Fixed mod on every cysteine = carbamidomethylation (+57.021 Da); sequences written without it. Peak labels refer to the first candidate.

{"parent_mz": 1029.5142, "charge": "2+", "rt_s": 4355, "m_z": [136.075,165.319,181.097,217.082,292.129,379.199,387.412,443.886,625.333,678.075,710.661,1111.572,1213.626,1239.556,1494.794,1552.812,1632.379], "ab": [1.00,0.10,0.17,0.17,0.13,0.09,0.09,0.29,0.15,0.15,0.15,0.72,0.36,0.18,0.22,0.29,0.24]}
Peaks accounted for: y5 625.333, y9 1111.572, b2 +SE 217.082, internal-YQ 292.129, Imm-Y 136.075
Rank 1: SEYQGPLATPFIESLYSR (0.60)
Measured neutral mass: 2057.014 Da

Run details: The sample: material: cell pellet. The digesting enzyme was trypsin. Mass spectrometer used: Q Exactive.